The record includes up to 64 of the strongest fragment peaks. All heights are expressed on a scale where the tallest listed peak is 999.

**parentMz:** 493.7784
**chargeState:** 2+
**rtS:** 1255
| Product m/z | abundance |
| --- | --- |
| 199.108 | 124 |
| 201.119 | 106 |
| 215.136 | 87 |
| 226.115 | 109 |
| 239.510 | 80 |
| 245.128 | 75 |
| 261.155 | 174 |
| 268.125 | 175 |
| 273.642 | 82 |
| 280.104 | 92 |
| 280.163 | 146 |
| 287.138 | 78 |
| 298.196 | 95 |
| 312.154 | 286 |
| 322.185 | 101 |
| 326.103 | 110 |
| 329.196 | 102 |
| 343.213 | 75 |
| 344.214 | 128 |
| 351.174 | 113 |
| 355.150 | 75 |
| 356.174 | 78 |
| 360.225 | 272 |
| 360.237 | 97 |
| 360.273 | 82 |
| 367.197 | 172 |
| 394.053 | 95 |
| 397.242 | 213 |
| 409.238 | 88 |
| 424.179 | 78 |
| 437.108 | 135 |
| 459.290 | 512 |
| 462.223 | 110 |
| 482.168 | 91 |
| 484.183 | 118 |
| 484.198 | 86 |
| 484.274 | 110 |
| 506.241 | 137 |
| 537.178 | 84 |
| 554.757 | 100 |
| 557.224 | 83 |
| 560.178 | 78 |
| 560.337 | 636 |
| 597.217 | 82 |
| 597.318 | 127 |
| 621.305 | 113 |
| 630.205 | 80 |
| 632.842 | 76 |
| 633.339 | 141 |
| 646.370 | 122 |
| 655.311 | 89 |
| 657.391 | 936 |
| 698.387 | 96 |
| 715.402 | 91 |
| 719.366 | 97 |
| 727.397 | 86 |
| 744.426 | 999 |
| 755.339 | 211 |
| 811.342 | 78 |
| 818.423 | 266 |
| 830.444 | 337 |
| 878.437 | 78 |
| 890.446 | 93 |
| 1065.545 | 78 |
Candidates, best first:
#1 EISPTVVNK (confidence 0.99)
Modifications: none; Calculated mass: 985.5444 Da; Share of listed intensity explained: 44%; Bond coverage: 6 of 8
Matched peaks: int PT 199.108; a(2) 215.136; y(2) 261.155; b(3)-H2O 312.154; y(6)++ 329.196; y(3) 360.225; int PTVV 397.242; y(4) 459.290; y(5) 560.337; y(6) 657.391; y(7)-NH3 727.397; y(7) 744.426

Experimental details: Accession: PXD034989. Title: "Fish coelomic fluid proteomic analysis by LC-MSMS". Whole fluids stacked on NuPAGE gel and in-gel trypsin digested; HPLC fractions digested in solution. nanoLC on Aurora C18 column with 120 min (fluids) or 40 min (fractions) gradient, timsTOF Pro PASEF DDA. enzyme=trypsin. The mass spectrometer used for acquisition was timsTOF Pro.